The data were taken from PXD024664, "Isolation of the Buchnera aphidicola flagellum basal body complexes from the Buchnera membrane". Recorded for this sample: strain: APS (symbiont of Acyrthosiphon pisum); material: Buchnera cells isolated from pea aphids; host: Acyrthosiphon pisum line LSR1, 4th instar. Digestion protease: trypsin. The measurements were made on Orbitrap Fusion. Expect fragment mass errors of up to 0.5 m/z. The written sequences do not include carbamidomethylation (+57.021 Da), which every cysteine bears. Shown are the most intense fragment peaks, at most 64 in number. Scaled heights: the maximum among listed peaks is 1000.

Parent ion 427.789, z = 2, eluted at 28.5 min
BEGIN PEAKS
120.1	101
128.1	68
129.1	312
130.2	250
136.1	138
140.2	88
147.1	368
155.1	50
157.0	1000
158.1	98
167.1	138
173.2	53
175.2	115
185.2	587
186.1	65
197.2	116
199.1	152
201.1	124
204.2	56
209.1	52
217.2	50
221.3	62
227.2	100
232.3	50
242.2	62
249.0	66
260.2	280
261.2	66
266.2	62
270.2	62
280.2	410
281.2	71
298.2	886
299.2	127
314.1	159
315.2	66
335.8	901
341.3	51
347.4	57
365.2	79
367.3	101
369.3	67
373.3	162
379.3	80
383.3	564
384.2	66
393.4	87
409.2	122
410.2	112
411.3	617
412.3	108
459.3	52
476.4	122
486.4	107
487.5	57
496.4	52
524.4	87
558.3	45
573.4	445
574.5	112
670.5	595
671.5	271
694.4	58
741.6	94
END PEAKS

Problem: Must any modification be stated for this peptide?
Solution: No.

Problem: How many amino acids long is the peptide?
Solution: It contains 8 residues.

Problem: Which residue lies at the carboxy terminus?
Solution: K, lysine.

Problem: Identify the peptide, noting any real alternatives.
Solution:
1. LAPSLIIK (99%)

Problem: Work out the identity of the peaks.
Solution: {"147.1": "y1", "260.2": "y2", "373.3": "y3", "486.4": "y4", "573.4": "y5", "670.5": "y6", "335.8": "y6^2+", "741.6": "y7", "185.2": "b2", "369.3": "b4", "129.1": "y1-18", "242.2": "y2-18", "167.1": "b2-18", "157.0": "a2", "341.3": "a4", "574.5": "y5 M+1", "671.5": "y6 M+1"}